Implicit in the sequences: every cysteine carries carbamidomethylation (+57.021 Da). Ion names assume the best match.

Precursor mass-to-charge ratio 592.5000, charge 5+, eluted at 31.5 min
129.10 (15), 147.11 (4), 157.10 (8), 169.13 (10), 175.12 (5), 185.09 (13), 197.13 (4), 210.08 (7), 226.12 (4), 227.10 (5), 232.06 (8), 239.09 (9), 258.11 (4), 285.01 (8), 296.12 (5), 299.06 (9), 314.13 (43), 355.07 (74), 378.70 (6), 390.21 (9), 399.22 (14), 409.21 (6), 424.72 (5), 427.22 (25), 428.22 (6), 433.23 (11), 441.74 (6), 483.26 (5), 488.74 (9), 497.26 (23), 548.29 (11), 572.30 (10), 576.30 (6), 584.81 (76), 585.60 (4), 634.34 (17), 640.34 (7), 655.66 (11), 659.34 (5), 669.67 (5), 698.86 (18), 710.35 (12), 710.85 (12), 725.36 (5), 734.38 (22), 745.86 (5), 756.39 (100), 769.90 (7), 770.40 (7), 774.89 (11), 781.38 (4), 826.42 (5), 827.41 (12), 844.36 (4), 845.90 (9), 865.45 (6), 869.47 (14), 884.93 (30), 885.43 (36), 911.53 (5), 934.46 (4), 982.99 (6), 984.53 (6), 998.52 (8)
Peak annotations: 175.12 = y1, 584.81 = y9²⁺, 390.21 = y9³⁺, 634.34 = y10²⁺, 698.86 = y11²⁺, 734.38 = y12²⁺, 769.90 = y13²⁺, 827.41 = y14²⁺, 884.93 = y15²⁺, 934.46 = y16²⁺, 982.99 = y17²⁺, 655.66 = y17³⁺, 710.85 = b13²⁺, 640.34 = y5-H2O, 576.30 = y9-NH3²⁺, 424.72 = b8-H2O²⁺, 488.74 = b9-H2O²⁺, 258.11 = internal DAA, 770.40 = y13²⁺ 13C, 885.43 = y15²⁺ 13C
Sequence: (ac)-GKPNIGQEQPVDDAAEVPQREPEKER [90%]
Modifications: acetylation on the N-terminus
Monoisotopic mass: 2957.4479 Da
Taxon: Homo sapiens
Measured neutral mass: 2957.464 Da
Residues whose order the peaks leave open: G1-Q9, P18-E25

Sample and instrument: The biological source of the sample is Homo sapiens. The digesting enzyme was trypsin. Precursors were fragmented using HCD.